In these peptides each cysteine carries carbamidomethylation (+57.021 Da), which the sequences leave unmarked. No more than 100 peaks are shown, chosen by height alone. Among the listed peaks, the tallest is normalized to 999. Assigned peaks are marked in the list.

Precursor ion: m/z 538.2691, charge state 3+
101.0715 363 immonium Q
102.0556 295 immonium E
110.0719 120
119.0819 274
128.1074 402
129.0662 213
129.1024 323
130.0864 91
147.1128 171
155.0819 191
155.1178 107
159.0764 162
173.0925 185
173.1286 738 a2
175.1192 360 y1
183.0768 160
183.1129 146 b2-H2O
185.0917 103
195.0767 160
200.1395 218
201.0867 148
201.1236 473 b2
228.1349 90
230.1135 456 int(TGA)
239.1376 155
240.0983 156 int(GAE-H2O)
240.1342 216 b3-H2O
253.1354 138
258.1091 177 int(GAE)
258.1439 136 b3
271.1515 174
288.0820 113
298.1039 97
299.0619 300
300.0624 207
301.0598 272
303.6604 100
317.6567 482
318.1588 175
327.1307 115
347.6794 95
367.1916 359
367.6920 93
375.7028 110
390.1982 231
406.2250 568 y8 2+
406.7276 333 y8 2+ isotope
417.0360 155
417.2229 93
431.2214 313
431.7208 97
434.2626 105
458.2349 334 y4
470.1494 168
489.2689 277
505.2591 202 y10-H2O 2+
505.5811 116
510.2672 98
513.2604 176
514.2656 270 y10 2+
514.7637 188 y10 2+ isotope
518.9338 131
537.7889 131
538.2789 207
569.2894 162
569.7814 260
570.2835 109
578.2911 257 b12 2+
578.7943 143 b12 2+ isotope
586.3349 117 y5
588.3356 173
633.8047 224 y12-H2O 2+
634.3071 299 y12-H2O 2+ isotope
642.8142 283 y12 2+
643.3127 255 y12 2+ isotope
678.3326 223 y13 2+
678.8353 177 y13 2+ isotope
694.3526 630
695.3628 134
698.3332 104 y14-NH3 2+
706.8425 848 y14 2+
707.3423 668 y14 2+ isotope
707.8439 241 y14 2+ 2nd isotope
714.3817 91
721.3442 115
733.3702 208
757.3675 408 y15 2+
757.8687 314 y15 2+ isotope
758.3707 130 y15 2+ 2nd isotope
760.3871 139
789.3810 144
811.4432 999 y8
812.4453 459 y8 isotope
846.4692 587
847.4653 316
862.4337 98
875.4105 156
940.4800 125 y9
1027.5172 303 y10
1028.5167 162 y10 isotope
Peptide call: VTGAEQSEPGAKGPER, very high
Modified residues: none
Elemental formula: C66H109N21O26
Share of listed intensity explained: 51%
Bond coverage: 10 of 15
Source protein: APC membrane recruitment protein 1 (AMER1, Q5JTC6)
Protein positions: 184-199
Protein's organism: Homo sapiens
Residues whose order the peaks leave open: E5-Q6, P9-A11, G13-E15

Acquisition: Sample origin: Homo sapiens. The sample: strain: HEK293T; medium: DMEM with 10% fetal calf serum and 2 mM glutamine; method: Q Exactive, HCD, label-free. Digestion protease: trypsin. Fragmentation by HCD.